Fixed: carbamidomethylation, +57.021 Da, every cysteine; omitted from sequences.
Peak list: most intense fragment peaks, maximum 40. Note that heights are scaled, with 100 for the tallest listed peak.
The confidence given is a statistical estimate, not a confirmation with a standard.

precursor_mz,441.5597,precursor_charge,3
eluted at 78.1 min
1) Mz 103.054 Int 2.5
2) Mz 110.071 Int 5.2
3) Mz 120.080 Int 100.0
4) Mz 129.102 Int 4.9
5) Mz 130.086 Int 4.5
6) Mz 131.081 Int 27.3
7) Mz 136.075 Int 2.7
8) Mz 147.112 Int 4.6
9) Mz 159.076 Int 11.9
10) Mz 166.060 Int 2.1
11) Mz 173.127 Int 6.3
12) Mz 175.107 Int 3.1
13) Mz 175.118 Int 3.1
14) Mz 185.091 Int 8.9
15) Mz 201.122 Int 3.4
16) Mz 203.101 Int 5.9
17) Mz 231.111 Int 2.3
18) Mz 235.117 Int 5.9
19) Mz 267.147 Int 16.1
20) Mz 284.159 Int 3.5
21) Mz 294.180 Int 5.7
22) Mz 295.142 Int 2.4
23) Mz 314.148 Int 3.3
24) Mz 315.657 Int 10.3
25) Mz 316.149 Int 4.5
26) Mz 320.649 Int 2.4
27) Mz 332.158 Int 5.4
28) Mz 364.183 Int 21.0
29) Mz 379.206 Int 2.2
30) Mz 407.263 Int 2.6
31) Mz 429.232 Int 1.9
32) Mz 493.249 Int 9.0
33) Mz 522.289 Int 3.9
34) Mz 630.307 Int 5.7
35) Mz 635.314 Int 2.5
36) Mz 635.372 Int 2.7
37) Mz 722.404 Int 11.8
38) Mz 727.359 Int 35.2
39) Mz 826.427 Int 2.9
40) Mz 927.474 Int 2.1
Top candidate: FFTTVPHNFGR
Probability: 99%
Modified residues: none; Calculated monoisotopic mass: 1321.6568 Da; Bonds covered: 8 of 10; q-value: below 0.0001; From protein: Poly [ADP-ribose] polymerase (PARP3, A0A671UE98); Protein's organism: Sparus aurata; Residues the ladder does not order: F9-G10
Assigned peaks:
| m/z | ion |
|---|---|
| 110.071 | imm H |
| 120.080 | imm F |
| 173.127 | internal-TV-CO |
| 175.107 | internal-TT-CO |
| 175.118 | y1 |
| 185.091 | internal-TT-H2O |
| 201.122 | internal-TV |
| 203.101 | internal-TT |
| 235.117 | internal-PH |
| 267.147 | a2 |
| 295.142 | b2 |
| 315.657 | y5 2+ |
| 364.183 | y6 2+ |
| 379.206 | y3 |
| 493.249 | y4 |
| 630.307 | y5 |
| 727.359 | y6 |
| 826.427 | y7 |
| 927.474 | y8 |
Looks chimeric with: SASLDLFK, 2+, precursor 440.74. Ions: y1 147.112, b2 159.076, y2 294.180, y3 407.263, y4 522.289, y5 635.372, y6 722.404

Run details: Species: Sparus aurata. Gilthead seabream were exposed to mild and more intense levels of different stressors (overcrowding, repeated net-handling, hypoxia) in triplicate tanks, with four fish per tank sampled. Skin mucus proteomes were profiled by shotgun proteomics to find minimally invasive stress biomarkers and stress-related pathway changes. Sample details: material: skin mucus; treatment: hypoxia. The protease used was trypsin. The spectra were recorded on Q Exactive.